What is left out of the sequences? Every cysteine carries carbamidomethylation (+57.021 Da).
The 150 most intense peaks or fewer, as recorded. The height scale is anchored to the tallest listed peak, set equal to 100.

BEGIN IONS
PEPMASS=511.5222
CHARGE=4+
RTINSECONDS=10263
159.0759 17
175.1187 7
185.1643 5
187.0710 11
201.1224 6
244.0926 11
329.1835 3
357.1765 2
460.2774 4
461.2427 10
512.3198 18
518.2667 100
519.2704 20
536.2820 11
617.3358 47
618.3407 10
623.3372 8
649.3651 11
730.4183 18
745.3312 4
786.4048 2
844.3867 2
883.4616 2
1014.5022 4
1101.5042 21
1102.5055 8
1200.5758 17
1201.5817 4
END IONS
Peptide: DAGIDASKIDDVILVGGQTR
Probability correct: 99%
PTMs: none
Monoisotopic mass: 2042.0644 Da
Mass error: -2.3 ppm
Explained intensity: 80%
Bond coverage: 10 of 19
Source protein: Chaperone protein DnaK (dnaK, Q88DU2)
Location: 326-345
Order not shown by the fragments: D1-A2, D5-D11, G17-T19
Fragment ions:
  518.2667 y5
  617.3358 y6
  1101.5042 b11
  519.2704 y5 iso1
  730.4183 y7
  1200.5758 b12
  159.0759 a2
  244.0926 b3
  187.0710 b2
  618.3407 y6 iso1
  461.2427 y4
  1102.5055 b11 iso1
  175.1187 y1
  1201.5817 b12 iso1
  329.1835 a4
  357.1765 b4

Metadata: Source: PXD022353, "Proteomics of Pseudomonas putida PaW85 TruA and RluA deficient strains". Origin (species): Pseudomonas putida KT2440. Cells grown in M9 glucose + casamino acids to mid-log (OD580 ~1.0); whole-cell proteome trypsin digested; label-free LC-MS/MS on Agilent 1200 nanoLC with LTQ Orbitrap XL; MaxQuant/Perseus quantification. Recorded for this sample: strain: PaW85 (KT2440 isogenic); material: whole cells; genotype: wild type; medium: M9 glucose + casamino acids; time: mid-log phase. For digestion, trypsin was used. Acquisition was done on LTQ Orbitrap XL.